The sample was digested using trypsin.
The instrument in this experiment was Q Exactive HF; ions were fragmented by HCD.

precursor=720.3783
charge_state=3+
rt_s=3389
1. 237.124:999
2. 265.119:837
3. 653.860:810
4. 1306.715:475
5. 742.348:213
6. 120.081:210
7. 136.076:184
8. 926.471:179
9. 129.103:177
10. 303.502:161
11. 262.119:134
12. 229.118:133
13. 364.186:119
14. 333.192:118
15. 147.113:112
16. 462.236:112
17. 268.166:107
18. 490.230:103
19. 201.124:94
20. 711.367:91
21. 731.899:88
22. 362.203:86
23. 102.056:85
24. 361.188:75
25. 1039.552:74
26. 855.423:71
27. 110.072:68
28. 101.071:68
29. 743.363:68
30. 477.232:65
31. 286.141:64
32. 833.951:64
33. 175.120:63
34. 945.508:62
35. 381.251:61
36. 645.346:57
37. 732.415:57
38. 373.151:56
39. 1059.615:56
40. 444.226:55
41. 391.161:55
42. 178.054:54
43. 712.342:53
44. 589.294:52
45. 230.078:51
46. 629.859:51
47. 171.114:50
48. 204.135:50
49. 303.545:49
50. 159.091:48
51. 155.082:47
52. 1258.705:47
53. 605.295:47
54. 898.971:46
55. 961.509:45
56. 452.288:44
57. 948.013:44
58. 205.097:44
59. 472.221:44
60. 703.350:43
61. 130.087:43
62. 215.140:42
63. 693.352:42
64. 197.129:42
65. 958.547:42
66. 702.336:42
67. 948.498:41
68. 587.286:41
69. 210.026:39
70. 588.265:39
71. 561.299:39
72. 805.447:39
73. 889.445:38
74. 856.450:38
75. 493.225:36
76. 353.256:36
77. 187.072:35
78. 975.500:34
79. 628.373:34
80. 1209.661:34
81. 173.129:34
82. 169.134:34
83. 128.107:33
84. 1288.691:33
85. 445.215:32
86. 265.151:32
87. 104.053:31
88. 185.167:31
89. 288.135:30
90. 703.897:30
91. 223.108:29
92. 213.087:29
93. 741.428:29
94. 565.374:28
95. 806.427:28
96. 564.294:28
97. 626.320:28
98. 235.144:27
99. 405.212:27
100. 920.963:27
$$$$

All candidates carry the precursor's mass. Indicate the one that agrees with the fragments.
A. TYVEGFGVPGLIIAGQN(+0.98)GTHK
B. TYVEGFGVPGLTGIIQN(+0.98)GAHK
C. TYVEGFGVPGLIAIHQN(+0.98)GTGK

Which one? C, TYVEGFGVPGLIAIHQN(+0.98)GTGK.

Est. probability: 98%
Assignments: 101.071 = immonium Q; 102.056 = immonium E; 110.072 = immonium H; 120.081 = immonium F; 129.103 = y1-H2O; 130.087 = y1-NH3; 136.076 = immonium Y; 147.113 = y1; 155.082 = int PG; 169.134 = int VP-CO; 171.114 = int GL; 187.072 = int EG; 197.129 = int VP; 201.124 = int VE-CO; 204.135 = y2; 205.097 = int GF; 229.118 = int VE; 237.124 = a2; 262.119 = int GFG; 265.119 = b2; 268.166 = int PGL; 286.141 = int VEG; 361.188 = int GFGV; 362.203 = y4; 364.186 = b3; 381.251 = int PGLI; 391.161 = int EGFG; 452.288 = int PGLIA; 477.232 = y5; 493.225 = b4; 565.374 = int PGLIAI; 587.286 = y6-H2O; 588.265 = y6-NH3; 605.295 = y6; 645.346 = y13-NH3++; 653.860 = y13++; 731.899 = y15++; 742.348 = y7; 805.447 = y16++; 833.951 = y17++; 855.423 = y8; 926.471 = y9; 948.013 = y19++; 1039.552 = y10; 1209.661 = y12; 1288.691 = y13-H2O; 1306.715 = y13